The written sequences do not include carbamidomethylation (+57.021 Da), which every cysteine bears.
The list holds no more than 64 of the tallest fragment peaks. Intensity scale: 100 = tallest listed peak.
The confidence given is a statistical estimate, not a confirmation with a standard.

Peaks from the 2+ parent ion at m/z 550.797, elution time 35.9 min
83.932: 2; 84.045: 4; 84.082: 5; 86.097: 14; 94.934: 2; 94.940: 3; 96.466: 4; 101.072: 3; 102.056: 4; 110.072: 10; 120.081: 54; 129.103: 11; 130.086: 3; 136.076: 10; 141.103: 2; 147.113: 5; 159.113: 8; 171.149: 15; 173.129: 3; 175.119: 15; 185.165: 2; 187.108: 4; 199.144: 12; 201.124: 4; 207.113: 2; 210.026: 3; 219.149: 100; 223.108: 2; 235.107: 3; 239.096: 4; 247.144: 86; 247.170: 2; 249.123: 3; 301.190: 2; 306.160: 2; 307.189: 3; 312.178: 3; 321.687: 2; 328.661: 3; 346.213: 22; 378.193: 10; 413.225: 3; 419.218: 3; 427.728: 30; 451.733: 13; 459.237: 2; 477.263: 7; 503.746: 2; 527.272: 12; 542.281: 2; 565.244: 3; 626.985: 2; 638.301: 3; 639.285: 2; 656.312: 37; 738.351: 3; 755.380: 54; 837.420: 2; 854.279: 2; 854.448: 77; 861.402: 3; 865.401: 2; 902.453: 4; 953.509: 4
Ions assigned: 175.119 (y1+), 312.178 (y2+), 413.225 (y3+), 527.272 (y4+), 656.312 (y5+), 328.661 (y5++), 755.380 (y6+), 378.193 (y6++), 854.448 (y7+), 427.728 (y7++), 953.509 (y8+), 477.263 (y8++), 247.144 (b2+), 346.213 (b3+), 638.301 (y5-H2O+), 639.285 (y5-NH3+), 738.351 (y6-NH3+), 837.420 (y7-NH3+), 419.218 (y7-NH3++), 219.149 (a2+), 542.281 (precursor-NH3++), 171.149 (internal-VV-CO), 199.144 (internal-VV), 84.045 (Imm-E-H2O), 102.056 (Imm-E), 110.072 (Imm-H), 120.081 (Imm-F)
ID: FVVVENTHR
Confidence in the match: 0.99
Modified residues: none
Chemical formula: C49H77N15O14
Organism: Pristionchus pacificus
Precursor neutral mass: 1099.579 Da
Order not shown by the fragments: none

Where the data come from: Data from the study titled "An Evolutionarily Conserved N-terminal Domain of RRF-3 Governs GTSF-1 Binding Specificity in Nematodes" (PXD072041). Organisms in this study: Caenorhabditis briggsae and Pristionchus pacificus. Sample conditions: material: whole animals (gravid adults); genotype: wild type; treatment: IgG control (rabbit IgG); time: adult; extract: immunoprecipitation. Protease: trypsin. MS instrument: Q Exactive Plus | fragmentation: HCD.